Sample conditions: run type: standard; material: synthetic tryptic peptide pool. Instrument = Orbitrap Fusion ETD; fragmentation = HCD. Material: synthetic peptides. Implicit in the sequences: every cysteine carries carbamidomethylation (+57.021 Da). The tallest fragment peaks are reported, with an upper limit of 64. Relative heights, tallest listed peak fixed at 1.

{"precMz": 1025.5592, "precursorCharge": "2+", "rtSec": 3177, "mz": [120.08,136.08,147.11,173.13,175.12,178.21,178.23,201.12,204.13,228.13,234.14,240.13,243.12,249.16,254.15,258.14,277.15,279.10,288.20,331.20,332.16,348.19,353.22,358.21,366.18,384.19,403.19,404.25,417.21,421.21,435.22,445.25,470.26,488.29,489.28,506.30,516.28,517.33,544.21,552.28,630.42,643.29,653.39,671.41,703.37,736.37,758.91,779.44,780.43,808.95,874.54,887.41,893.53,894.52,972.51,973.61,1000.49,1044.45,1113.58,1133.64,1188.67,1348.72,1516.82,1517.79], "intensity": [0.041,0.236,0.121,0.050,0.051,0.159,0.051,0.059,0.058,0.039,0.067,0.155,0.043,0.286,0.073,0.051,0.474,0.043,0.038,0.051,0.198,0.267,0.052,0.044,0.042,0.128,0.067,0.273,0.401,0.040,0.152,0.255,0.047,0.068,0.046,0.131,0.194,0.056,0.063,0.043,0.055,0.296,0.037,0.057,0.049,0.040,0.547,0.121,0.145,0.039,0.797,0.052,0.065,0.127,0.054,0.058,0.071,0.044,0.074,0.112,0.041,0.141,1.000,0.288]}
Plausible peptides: {"YLASVPASQCVPFLISLGK": "99%"}
Error: +3.4 ppm | Intensity explained: 68% | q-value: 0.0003 | Measured neutral mass: 2049.104 Da | Order taken from the database: Y1-L2, P6-A7, S8-Q9, P12-F13, S16-L17
Ions assigned: {"y14": 1516.82, "y8": 874.54, "y14++": 758.91, "b2": 277.15, "b4-H2O": 417.21, "int PASQCV": 643.29, "a2": 249.16, "y4": 404.25, "b3": 348.19, "imm. Y": 136.08, "b5-H2O": 516.28, "int ASV-H2O": 240.13, "b4": 435.22, "y12": 1348.72, "int PASQ": 384.19, "y1": 147.11, "y10": 1133.64, "int PASQC": 544.21, "int IS": 201.12, "y9": 973.61, "y2": 204.13, "int PFLISL": 671.41, "y5": 517.33, "y6": 630.42, "int ASV": 258.14, "int IS-CO": 173.13, "int PFL": 358.21, "imm. F": 120.08}